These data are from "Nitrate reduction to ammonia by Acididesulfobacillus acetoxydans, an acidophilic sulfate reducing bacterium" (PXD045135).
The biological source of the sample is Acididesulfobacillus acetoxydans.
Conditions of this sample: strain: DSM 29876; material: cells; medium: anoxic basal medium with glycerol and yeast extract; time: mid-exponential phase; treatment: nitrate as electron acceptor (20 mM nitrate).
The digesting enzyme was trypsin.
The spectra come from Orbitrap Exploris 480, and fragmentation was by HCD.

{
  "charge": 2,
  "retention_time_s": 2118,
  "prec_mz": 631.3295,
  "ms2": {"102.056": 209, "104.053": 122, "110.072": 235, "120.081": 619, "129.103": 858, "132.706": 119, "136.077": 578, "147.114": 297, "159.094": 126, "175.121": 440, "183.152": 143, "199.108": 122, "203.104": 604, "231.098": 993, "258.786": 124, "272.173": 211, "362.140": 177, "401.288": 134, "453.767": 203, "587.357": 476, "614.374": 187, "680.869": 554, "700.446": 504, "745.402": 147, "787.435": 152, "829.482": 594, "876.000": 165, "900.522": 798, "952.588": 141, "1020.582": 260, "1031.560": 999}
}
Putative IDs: {"TEMAELADLIR": 0.99}
Modifications: none | Chemical formula: C53H92N14O19S | Monoisotopic mass: 1260.6384 Da | Precursor mass error: +4.8 ppm | Intensity explained: 54% | Cleavages seen: 7 of 10 | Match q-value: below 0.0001 | Source protein: Putative pre-16S rRNA nuclease (DEACI_1496, A0A8S0WNZ8) | Species: Acididesulfobacillus acetoxydans | Neutral mass: 1260.644 Da | Residues whose order the peaks leave open: T1-E2, A7-D8
Identified fragments: {"1031.560": "y9", "231.098": "b2", "900.522": "y8", "203.104": "a2", "829.482": "y7", "700.446": "y6", "587.357": "y5", "175.121": "y1", "102.056": "Imm-E", "362.140": "b3", "401.288": "y3", "104.053": "Imm-M"}